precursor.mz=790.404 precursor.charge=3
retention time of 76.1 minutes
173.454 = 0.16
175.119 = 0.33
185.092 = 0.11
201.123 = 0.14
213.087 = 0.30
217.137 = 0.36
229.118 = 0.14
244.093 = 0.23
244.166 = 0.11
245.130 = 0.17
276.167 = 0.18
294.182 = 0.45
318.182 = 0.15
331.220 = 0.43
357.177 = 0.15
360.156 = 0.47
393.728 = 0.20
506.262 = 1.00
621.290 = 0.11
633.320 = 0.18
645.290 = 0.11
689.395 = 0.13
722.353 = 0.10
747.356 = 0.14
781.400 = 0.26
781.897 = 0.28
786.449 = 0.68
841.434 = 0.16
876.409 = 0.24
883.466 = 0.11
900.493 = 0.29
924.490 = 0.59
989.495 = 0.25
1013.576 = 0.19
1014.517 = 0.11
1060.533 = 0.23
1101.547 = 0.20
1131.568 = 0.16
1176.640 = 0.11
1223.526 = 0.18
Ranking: {"DPFISKPSGTYYLNPGKVETR": 0.90}
Modifications: none; Elemental formula: C108H165N27O33; Monoisotopic mass: 2368.2063 Da; Share of listed intensity explained: 33%; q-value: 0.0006; Protein: Autotransporter beta-domain protein (HMPREF0397_0697, D5RBW2); Location: 323-343; Residues whose order the peaks leave open: D1-P2, I4-K6, P7-Y11, G16-E19
Peaks accounted for:
- 175.119: y1
- 276.167: y2
- 689.395: y6
- 786.449: y7
- 393.728: y7(2+)
- 900.493: y8
- 1013.576: y9
- 1176.640: y10
- 841.434: y15(2+)
- 213.087: b2
- 360.156: b3
- 883.466: y8-NH3
- 185.092: a2

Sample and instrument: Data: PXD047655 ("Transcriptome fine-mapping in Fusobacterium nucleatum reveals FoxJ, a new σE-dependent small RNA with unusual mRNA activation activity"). The sample was obtained from Fusobacterium nucleatum subsp. nucleatum ATCC 23726. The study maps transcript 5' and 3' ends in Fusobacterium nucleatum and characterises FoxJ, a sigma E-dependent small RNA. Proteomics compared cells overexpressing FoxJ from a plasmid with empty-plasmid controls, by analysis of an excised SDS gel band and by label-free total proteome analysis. Sample conditions: strain: ATCC 23726; material: cells; genome: NZ_CP028109.1. Enzymatic digestion was performed using trypsin. The measurements used Orbitrap Fusion as the mass spectrometer and HCD for fragmentation.